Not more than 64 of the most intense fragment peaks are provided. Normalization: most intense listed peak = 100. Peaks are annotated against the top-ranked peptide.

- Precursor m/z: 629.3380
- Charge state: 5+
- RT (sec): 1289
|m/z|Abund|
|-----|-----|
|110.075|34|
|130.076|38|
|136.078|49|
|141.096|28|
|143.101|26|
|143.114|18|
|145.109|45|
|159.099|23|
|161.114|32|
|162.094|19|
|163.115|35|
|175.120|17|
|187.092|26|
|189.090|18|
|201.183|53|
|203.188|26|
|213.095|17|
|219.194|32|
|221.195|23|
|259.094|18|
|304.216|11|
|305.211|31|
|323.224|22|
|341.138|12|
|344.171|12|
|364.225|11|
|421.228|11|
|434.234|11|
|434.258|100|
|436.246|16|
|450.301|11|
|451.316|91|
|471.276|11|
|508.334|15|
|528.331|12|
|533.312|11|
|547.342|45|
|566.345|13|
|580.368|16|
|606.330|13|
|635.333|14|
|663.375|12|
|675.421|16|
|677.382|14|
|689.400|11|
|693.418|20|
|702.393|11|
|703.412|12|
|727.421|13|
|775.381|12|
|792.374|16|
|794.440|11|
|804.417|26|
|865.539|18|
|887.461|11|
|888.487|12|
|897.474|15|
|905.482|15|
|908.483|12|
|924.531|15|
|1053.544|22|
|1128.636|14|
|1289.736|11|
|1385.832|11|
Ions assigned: 136.078 is Imm-Y, 364.225 is y3 2+, 434.258 is b1, 451.316 is y1, 547.342 is b2, 580.368 is y2, 693.418 is y6 2+, 727.421 is y3, 887.461 is b5-H2O, 905.482 is b5, 924.531 is y10 2+, 1385.832 is y6
Interpretation: (itraq8)-ELQETVQYPVEHPEK(itraq8)FEK(itraq8)
Est. probability: 90%
Modified residues: an iTRAQ 8-plex tag on the N-terminus, an iTRAQ 8-plex tag on K15 and an iTRAQ 8-plex tag on K18 | Theoretical neutral mass: 3141.7114 Da | Mass error: -18.4 ppm | Measured neutral mass: 3141.654 Da

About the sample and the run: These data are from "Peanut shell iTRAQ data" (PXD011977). Species sampled: Arachis hypogaea. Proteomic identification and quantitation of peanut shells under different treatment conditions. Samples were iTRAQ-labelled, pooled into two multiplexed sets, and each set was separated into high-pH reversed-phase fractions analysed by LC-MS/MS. Sample details: run type: fraction series; material: shell; extract: high-pH reversed-phase peptide fraction; itraq channels: mixed treatment conditions. The proteins had been digested by trypsin. The mass spectrometer was TripleTOF 5600.